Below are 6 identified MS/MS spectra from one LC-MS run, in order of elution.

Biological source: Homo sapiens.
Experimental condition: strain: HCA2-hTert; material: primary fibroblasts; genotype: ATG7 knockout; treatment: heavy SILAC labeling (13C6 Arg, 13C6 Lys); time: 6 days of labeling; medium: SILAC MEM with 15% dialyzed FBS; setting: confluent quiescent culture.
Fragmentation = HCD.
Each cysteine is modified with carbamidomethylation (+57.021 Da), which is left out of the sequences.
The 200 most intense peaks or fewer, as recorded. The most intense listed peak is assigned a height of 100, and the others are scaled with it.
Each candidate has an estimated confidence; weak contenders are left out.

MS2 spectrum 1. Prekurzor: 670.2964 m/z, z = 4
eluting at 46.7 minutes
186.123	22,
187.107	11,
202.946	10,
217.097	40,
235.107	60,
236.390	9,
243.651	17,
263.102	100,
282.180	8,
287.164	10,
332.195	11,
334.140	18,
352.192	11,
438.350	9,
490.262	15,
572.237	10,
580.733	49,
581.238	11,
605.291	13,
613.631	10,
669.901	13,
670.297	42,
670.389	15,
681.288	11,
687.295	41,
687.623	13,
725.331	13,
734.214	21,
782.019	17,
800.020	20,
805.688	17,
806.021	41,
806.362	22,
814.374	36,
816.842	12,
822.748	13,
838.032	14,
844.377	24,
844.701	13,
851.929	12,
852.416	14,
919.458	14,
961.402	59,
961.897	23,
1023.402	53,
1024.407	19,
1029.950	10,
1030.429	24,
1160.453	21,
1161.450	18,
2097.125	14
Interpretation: FDAATLHTSTAMAAQHGMDDDGTGQK with an M+1 precursor
P(correct): 0.90
Calculated mass: 2676.1544 Da
Precursor neutral mass: 2677.156 Da (M+1 peak)
Peak annotations: 263.102 -> b2, 235.107 -> a2, 961.402 -> y19²⁺, 1023.402 -> y10, 580.733 -> y11²⁺, 806.021 -> y24³⁺ isotope, 961.897 -> y19²⁺ isotope, 806.362 -> y24³⁺ 2nd isotope, 1160.453 -> y11, 1024.407 -> y10 isotope, 1161.450 -> y11 isotope, 334.140 -> b3, 782.019 -> y23³⁺, 805.688 -> y24³⁺, 490.262 -> y5, 605.291 -> y6, 816.842 -> y16²⁺, 581.238 -> y11²⁺ isotope, 332.195 -> y3, 1029.950 -> y20²⁺

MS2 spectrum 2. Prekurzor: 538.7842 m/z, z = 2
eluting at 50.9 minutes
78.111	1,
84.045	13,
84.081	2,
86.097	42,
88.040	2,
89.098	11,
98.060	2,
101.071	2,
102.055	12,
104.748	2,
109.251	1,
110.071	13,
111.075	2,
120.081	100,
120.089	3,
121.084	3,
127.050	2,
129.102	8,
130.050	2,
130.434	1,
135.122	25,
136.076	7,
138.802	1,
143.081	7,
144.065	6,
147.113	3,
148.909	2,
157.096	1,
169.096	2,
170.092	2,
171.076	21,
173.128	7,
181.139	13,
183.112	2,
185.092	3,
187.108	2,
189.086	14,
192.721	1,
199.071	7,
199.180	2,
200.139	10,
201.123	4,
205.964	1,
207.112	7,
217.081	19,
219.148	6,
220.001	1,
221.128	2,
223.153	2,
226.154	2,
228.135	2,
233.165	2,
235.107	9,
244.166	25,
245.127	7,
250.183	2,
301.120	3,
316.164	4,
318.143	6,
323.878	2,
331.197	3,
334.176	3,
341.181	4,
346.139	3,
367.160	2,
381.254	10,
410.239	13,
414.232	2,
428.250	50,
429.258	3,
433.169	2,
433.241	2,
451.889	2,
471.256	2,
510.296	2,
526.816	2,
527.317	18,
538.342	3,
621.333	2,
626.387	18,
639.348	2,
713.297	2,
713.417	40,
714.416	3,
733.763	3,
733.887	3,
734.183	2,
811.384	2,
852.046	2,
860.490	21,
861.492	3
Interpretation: N[Deamidated]TFSVVPSPK
P(correct): 0.99
Calculated mass: 1075.5550 Da
Precursor error: -1.0 ppm
Precursor neutral mass: 1075.554 Da
Peak annotations: 120.081 -> imm(F), 428.250 -> y4, 713.417 -> y7, 244.166 -> y2, 860.490 -> y8, 217.081 -> b2, 527.317 -> y5, 626.387 -> y6, 189.086 -> a2, 410.239 -> y4-H2O, 235.107 -> internal-FS, 129.102 -> y1-H2O, 207.112 -> internal-FS-CO, 199.071 -> b2-H2O, 316.164 -> internal-FSV-H2O, 331.197 -> y3, 346.139 -> b3-H2O, 714.416 -> y7 isotope, 147.113 -> y1, 121.084 -> imm(F) isotope, 429.258 -> y4 isotope, 861.492 -> y8 isotope, 334.176 -> internal-FSV, 185.092 -> internal-PS, 510.296 -> y5-NH3, 187.108 -> internal-SV, 433.169 -> b4-H2O, 226.154 -> y2-H2O, 88.040 -> a1, 84.081 -> imm(K-NH3), 433.241 -> internal-FSVV, 169.096 -> internal-SV-H2O, 157.096 -> internal-PS-CO

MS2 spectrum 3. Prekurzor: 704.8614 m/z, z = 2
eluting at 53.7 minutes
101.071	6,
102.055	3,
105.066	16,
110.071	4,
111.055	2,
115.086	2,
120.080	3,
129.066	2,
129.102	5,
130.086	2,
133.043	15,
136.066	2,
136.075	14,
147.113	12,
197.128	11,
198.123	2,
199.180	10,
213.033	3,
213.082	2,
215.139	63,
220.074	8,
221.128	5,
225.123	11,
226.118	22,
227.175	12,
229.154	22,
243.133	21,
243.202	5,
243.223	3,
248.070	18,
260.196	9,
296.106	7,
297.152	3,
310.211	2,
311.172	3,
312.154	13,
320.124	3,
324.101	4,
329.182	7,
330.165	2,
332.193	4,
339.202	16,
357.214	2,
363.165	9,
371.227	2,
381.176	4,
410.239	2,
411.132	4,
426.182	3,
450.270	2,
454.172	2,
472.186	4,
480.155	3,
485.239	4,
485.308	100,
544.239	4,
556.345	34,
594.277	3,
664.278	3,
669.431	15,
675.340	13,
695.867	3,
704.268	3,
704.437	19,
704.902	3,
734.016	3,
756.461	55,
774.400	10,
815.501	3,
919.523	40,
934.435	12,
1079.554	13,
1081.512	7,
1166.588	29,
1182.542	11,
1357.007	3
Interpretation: ELSCYSLAPQIK
P(correct): 0.99
Calculated mass: 1407.7068 Da
Precursor error: +1.0 ppm
Precursor neutral mass: 1407.708 Da
Peak annotations: 485.308 -> y4, 215.139 -> a2, 756.461 -> y7, 919.523 -> y8, 556.345 -> y5, 1166.588 -> y10, 226.118 -> internal-PQ, 243.133 -> b2, 248.070 -> internal-SC, 339.202 -> internal-PQI, 669.431 -> y6, 133.043 -> imm(C(cam)), 136.075 -> imm(Y), 1079.554 -> y9, 312.154 -> b3-H2O, 147.113 -> y1, 225.123 -> b2-H2O, 260.196 -> y2, 220.074 -> internal-SC-CO, 296.106 -> internal-CY-CO, 101.071 -> imm(Q), 129.102 -> y1-H2O, 472.186 -> b4-H2O, 411.132 -> internal-SCY, 324.101 -> internal-CY, 102.055 -> a1, 371.227 -> y3-NH3, 410.239 -> internal-LAPQ, 198.123 -> internal-PQ-CO, 330.165 -> b3, 130.086 -> y1-NH3

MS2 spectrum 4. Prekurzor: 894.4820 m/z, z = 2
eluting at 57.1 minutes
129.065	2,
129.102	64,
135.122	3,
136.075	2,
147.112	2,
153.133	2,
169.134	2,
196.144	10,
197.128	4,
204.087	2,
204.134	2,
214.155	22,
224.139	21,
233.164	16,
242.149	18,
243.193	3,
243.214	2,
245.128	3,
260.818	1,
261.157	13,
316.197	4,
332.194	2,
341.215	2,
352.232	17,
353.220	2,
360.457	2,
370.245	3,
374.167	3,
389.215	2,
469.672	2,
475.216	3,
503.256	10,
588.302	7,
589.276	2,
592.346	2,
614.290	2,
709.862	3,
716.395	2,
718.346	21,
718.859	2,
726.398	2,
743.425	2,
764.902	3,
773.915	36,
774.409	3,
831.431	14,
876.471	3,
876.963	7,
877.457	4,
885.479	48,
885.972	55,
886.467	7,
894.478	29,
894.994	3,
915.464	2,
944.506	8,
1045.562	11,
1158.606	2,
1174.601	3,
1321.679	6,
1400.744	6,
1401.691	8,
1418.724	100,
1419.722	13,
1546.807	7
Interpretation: QLKPFETLLSQNQGGK
P(correct): 0.99
Calculated mass: 1786.9577 Da
Precursor error: -4.6 ppm
Precursor neutral mass: 1786.949 Da
Peak annotations: 1418.724 -> y13, 129.102 -> y1-H2O, 885.479 -> parent-H2O²⁺, 773.915 -> y14²⁺, 894.478 -> parent²⁺, 214.155 -> a2, 718.346 -> y7, 224.139 -> b2-H2O, 242.149 -> b2, 352.232 -> b3-H2O, 831.431 -> y8, 1419.722 -> y13 isotope, 261.157 -> y3, 1045.562 -> y10, 503.256 -> y5, 1401.691 -> y13-NH3, 944.506 -> y9, 588.302 -> internal-PFETL, 1546.807 -> y14, 1321.679 -> y12, 1174.601 -> y11, 709.862 -> y13²⁺, 374.167 -> internal-PFE, 475.216 -> internal-PFET, 245.128 -> internal-PF, 764.902 -> y14-H2O²⁺, 774.409 -> y14²⁺ isotope, 370.245 -> b3, 389.215 -> y4, 614.290 -> y6-NH3, 353.220 -> b3-NH3, 204.134 -> y2, 147.112 -> y1

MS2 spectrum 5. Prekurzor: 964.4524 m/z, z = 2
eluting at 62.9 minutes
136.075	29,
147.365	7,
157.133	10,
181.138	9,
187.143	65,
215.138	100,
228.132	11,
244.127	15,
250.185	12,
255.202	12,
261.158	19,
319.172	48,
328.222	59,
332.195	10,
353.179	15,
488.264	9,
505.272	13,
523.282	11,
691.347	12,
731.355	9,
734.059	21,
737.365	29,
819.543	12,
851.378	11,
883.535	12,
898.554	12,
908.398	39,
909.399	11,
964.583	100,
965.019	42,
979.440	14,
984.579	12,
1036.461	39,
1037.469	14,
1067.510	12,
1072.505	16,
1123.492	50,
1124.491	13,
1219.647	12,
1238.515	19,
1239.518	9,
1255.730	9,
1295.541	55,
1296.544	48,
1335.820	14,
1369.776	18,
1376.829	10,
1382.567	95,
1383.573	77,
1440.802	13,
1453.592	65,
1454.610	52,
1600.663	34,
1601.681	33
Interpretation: TLLFASGDSGAGCWSVSGR
P(correct): 0.99
Calculated mass: 1926.8894 Da
Precursor error: +0.4 ppm
Precursor neutral mass: 1926.890 Da
Peak annotations: 215.138 -> b2, 1382.567 -> y14, 1383.573 -> y14 isotope, 187.143 -> a2, 328.222 -> b3, 1295.541 -> y13, 1123.492 -> y11, 319.172 -> y3, 1296.544 -> y13 isotope, 908.398 -> y8, 1036.461 -> y10, 1600.663 -> y16, 261.158 -> internal-LF, 1238.515 -> y12, 244.127 -> internal-VSG, 979.440 -> y9, 1037.469 -> y10 isotope, 1124.491 -> y11 isotope, 505.272 -> y5, 691.347 -> y6, 909.399 -> y8 isotope, 851.378 -> y7, 332.195 -> internal-LFA, 1239.518 -> y12 isotope

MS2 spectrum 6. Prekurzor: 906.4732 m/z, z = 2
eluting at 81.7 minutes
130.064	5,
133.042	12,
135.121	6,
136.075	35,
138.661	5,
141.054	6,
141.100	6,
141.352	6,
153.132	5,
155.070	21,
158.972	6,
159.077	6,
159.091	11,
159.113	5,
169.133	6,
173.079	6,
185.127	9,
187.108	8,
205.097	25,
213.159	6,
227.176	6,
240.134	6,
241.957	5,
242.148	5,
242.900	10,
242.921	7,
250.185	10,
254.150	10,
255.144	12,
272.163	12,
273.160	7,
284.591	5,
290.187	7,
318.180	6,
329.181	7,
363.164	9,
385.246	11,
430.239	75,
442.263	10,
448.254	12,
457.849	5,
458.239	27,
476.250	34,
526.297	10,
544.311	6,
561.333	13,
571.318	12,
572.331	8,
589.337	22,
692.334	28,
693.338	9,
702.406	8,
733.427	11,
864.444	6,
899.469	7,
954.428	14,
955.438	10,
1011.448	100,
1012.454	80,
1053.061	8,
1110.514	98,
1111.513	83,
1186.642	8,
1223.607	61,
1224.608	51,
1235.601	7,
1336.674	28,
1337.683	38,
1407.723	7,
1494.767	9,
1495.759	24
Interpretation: FGISALIVGFDFDGTPR
P(correct): 0.99
Calculated mass: 1810.9254 Da
Precursor error: +3.6 ppm
Precursor neutral mass: 1810.932 Da
Peak annotations: 1011.448 -> y9, 1110.514 -> y10, 1111.513 -> y10 isotope, 1012.454 -> y9 isotope, 430.239 -> y4, 1223.607 -> y11, 1224.608 -> y11 isotope, 1337.683 -> y12 isotope, 476.250 -> b5, 1336.674 -> y12, 692.334 -> y6, 458.239 -> b5-H2O, 205.097 -> b2, 589.337 -> b6, 954.428 -> y8, 561.333 -> a6, 255.144 -> y2-NH3, 571.318 -> b6-H2O, 448.254 -> a5, 385.246 -> internal-ISAL, 955.438 -> y8 isotope, 693.338 -> y6 isotope, 1494.767 -> y14, 185.127 -> internal-AL, 702.406 -> b7, 1407.723 -> y13, 290.187 -> a3, 329.181 -> internal-GISA, 213.159 -> internal-IV, 159.077 -> internal-SA, 227.176 -> internal-LI, 318.180 -> b3